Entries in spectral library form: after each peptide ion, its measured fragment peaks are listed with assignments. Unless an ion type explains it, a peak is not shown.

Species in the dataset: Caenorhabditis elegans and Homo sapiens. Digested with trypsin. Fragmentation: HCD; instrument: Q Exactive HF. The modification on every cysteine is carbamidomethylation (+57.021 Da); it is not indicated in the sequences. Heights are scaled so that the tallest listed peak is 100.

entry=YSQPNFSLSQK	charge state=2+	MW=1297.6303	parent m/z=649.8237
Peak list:
101.071 = 87.5 (Q immonium) | 120.081 = 11.4 (F immonium) | 129.102 = 27.5 (y1-H2O)
130.087 = 12.1 (y1-NH3) | 136.076 = 100.0 (Y immonium) | 147.113 = 34.5 (y1)
198.088 = 4.1 (int. SQ-H2O) | 201.124 = 5.2 (int. SL) | 212.103 = 16.4 (int. PN)
216.098 = 11.6 (int. SQ) | 223.107 = 17.1 (a2) | 233.093 = 9.2 (b2-H2O)
251.104 = 8.2 (b2) | 257.162 = 3.9 (y2-H2O) | 258.146 = 9.7 (y2-NH3)
275.172 = 4.2 (y2) | 359.174 = 9.6 (int. PNF) | 361.150 = 20.6 (b3-H2O)
362.202 = 26.8 (y3) | 446.204 = 8.9 (int. PNFS) | 460.745 = 12.9 (y8++)
475.290 = 8.8 (y4) | 515.768 = 13.3 (y9-H2O++) | 562.318 = 21.2 (y5)
646.320 = 4.1 (int. PNFSLS) | 709.391 = 10.7 (y6) | 823.434 = 8.2 (y7)
902.474 = 5.0 (y8-H2O) | 903.469 = 5.2 (y8-NH3) | 920.486 = 68.4 (y8)
1031.521 = 4.6 (y9-NH3) | 1135.571 = 4.6 (y10)
END
Estimated confidence: very strong, 99%

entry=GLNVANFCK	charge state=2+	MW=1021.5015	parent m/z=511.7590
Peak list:
72.081 = 35.6 (V immonium) | 84.081 = 28.5 (K-NH3 immonium) | 86.097 = 100.0 (L/I immonium)
87.056 = 20.5 (N immonium) | 120.081 = 37.5 (F immonium) | 129.102 = 29.6 (y1-H2O)
130.087 = 19.5 (y1-NH3) | 143.118 = 61.3 (a2) | 147.113 = 33.9 (y1)
171.113 = 30.7 (b2) | 285.156 = 15.3 (b3) | 307.143 = 18.5 (y2)
454.208 = 7.2 (y3) | 568.254 = 7.0 (y4) | 639.292 = 17.3 (y5)
END
Estimated confidence: very strong, 99%

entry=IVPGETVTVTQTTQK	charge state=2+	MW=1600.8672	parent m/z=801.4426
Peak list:
129.103 = 100.0 (y1-H2O) | 130.087 = 17.2 (y1-NH3) | 147.113 = 34.7 (y1)
185.165 = 28.7 (a2) | 213.160 = 11.7 (b2) | 258.146 = 13.9 (y2-NH3)
686.356 = 14.1 (y13-H2O++) | 695.366 = 22.4 (y13++) | 706.375 = 23.4 (y6)
805.444 = 9.2 (y7) | 906.491 = 37.4 (y8) | 1005.557 = 12.2 (y9)
1106.606 = 10.7 (y10) | 1292.663 = 11.1 (y12) | 1389.724 = 13.4 (y13)
END
Estimated confidence: very strong, 99%